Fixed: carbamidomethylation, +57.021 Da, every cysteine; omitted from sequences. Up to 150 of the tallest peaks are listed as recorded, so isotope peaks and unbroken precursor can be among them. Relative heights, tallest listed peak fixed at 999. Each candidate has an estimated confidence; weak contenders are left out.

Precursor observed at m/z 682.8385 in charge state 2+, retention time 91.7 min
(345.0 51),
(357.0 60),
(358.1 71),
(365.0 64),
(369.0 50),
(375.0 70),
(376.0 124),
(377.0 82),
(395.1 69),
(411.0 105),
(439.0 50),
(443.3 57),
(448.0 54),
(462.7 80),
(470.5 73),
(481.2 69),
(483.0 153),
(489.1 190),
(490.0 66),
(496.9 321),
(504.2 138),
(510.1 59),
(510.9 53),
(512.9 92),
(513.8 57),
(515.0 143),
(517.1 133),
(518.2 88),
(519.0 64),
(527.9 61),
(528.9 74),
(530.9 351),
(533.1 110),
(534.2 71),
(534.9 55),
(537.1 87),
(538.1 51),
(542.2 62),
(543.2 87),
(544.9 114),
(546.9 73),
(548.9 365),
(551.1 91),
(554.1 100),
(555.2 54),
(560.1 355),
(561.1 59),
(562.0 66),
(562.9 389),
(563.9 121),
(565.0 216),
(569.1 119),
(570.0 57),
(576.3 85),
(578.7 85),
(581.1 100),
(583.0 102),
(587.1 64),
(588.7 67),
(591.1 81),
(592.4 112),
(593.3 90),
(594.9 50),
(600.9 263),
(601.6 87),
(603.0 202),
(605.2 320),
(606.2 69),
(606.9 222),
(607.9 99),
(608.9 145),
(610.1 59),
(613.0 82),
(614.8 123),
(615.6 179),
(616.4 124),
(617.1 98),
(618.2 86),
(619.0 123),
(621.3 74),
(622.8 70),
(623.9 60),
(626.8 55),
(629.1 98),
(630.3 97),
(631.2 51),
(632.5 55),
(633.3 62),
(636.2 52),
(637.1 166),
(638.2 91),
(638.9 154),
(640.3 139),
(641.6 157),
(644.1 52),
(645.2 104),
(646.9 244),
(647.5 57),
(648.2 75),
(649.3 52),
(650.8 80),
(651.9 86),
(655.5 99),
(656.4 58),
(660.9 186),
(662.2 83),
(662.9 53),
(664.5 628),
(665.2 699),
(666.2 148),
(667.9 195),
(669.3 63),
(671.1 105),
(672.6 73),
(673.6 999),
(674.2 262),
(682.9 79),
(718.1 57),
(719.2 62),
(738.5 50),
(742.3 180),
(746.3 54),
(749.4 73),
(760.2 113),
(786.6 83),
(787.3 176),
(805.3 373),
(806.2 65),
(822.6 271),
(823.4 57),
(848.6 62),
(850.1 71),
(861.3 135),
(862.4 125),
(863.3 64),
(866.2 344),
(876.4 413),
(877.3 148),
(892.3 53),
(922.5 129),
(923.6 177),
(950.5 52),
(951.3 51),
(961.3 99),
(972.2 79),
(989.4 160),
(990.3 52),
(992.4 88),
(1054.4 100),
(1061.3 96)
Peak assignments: 375.0 = y3 | 504.2 = y4 | 605.2 = y5 | 805.3 = y7 | 876.4 = y8 | 989.4 = y9 | 376.0 = b3 | 489.1 = b4 | 560.1 = b5 | 760.2 = b7 | 861.3 = b8 | 787.3 = y7-H2O | 542.2 = b5-H2O | 742.3 = b7-H2O | 673.6 = p-H2O^2 | 490.0 = b4 isotope | 561.1 = b5 isotope | 606.2 = y5 isotope | 806.2 = y7 isotope | 877.3 = y8 isotope
Peptide call: (+26)-DSFLASLTEAER (probable)
Modified residues: an acetaldehyde adduct on the N-terminus | Calculated mass: 1363.6620 Da | Precursor error: +0.4 ppm | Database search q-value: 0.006 | From protein: Stringent starvation protein A (sspA, P0ACA5) | Location: 194-205 | Protein's organism: Escherichia coli

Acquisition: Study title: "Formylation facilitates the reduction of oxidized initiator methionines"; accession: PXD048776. Sample species: Escherichia coli. Conditions of this sample: method: C18 nanoLC, Orbitrap Fusion Lumos, positive mode, DDA CID. The digestion used trypsin. Precursor fragmentation: CID. Fragment m/z values are accurate only to about 0.5.